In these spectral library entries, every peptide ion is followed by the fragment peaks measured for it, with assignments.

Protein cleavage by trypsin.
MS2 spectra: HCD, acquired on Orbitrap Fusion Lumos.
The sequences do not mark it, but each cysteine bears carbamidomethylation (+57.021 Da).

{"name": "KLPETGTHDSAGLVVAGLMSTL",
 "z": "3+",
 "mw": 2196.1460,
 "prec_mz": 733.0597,
 "m_z": [120.081, 129.102, 130.065, 132.081, 132.102, 133.086, 136.076, 143.082, 143.118, 147.102, 147.113, 157.133, 159.092, 161.092, 171.077, 171.113, 171.138, 175.096, 175.119, 177.112, 178.173, 178.183, 187.071, 187.144, 189.087, 197.129, 199.108, 199.170, 199.179, 201.123, 202.108, 203.119, 204.086, 215.139, 226.119, 227.102, 227.201, 228.135, 230.077, 233.150, 240.099, 242.150, 242.186, 254.150, 258.145, 284.161, 302.117, 302.170, 320.182, 328.151, 374.172, 415.204, 460.222, 473.241, 533.744, 583.280, 597.791, 632.812, 633.314, 640.337, 645.327, 654.333, 654.389, 684.390, 689.868, 690.372, 695.872, 703.868, 716.359, 739.398, 744.901, 753.402, 768.401, 774.927, 788.919, 789.424, 803.435, 816.647, 817.430, 860.966, 873.972, 940.466, 945.533, 953.399, 1066.474, 1137.555, 1138.574, 1165.559, 1186.535, 1194.574, 1264.611, 1307.659, 1335.651, 1336.660, 1392.676, 1406.722, 1506.786, 1898.196, 2183.825, 2882.835],
 "int": [369, 929, 116, 67, 159, 535, 487, 129, 141, 142, 111, 92, 193, 155, 85, 144, 113, 70, 95, 123, 487, 393, 68, 159, 267, 84, 68, 243, 77, 135, 86, 81, 69, 229, 71, 80, 189, 125, 84, 422, 73, 95, 169, 94, 66, 236, 76, 95, 110, 67, 163, 69, 68, 192, 146, 202, 498, 84, 133, 311, 70, 948, 74, 76, 142, 192, 82, 1000, 96, 76, 65, 579, 88, 72, 177, 201, 88, 87, 613, 92, 120, 67, 66, 111, 268, 74, 92, 234, 67, 119, 162, 131, 68, 114, 143, 99, 87, 86, 66, 67],
 "label": ["", "", "", "", "y1+", "", "", "", "", "", "", "", "", "", "", "", "", "", "", "", "", "", "", "", "", "", "", "", "", "", "", "", "", "y2-H2O+", "", "", "", "internal VAG", "", "y2+", "", "internal AGL", "b2+", "", "", "", "", "y3-H2O+", "y3+", "internal PET", "", "", "", "", "", "", "b12++", "", "", "", "b13-H2O++", "b13++", "", "", "", "", "", "b14++", "", "", "", "b15++", "", "", "b16++", "b16++ isotope", "", "", "b17++", "", "b18++", "", "", "", "", "b11+", "", "", "", "b12+", "", "b13+", "", "", "", "b14+", "", "", "", ""]}
Certainty: 99%